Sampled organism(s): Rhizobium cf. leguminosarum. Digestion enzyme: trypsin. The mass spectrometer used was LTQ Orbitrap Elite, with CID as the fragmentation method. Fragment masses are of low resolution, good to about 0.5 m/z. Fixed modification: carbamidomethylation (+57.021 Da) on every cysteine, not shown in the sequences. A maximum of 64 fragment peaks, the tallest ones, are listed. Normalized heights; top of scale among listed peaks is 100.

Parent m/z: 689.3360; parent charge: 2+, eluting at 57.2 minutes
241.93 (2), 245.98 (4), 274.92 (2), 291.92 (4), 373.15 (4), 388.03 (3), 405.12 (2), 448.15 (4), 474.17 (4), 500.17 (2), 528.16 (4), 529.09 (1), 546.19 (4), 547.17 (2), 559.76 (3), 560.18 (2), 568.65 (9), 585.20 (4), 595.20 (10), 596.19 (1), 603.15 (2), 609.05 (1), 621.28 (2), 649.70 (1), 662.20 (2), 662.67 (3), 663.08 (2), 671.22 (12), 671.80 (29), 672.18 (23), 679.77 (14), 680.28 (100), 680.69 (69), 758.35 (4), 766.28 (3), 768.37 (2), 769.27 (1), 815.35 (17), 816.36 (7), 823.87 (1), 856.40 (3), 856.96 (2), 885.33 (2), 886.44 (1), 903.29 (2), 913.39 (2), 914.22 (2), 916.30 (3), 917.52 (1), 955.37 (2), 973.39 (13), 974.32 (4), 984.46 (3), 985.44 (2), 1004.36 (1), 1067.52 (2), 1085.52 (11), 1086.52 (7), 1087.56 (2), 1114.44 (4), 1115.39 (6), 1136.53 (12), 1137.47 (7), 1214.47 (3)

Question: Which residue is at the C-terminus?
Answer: Lysine (K)

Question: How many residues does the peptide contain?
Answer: It contains 12 residues.

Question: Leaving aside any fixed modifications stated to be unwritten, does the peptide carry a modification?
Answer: Negative.

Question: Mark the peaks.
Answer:
- y_2 +VK, 245.98
- y_4 +SD, 448.15
- y_5 +F, 595.20
- y_6 +Y, 758.35
- y_7 +G, 815.35
- y_8 +T, 916.30
- y_9 +G, 973.39
- y_10 +Y, 1136.53
- y_10²⁺, 568.65
- b_3 +QLY, 405.12
- y_9-H2O, 955.37
- b_3-NH3, 388.03
- b_5-NH3, 546.19
- b_6-NH3, 603.15
- b_7-NH3, 766.28
- b_8-NH3, 913.39
- b_10-H2O, 1114.44
- b_10-NH3, 1115.39
- b_11-NH3, 1214.47
- precursor-H2O²⁺, 680.28
- b_5-NH3 M+1, 547.17
- y_5 M+1, 596.19
- y_7 M+1, 816.36
- b_8-NH3 M+1, 914.22
- y_9 M+1, 974.32
- y_10 M+1, 1137.47

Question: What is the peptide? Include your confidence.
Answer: QLYGTGYFSDVK 99%

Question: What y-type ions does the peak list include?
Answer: y2, y4, y5, y6, y7, y8, y9 and y10.

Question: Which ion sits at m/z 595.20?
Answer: m/z 595.20: y_5, the last 5 residues (FSDVK), charge 1+.

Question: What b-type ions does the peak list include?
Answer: b3.

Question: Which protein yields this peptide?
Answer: Outer membrane protein assembly factor BamA (bamA, A0A2Z4Y9Z3, Rhizobium leguminosarum), residues 83 to 94; it is shared, with other genes numbering 1.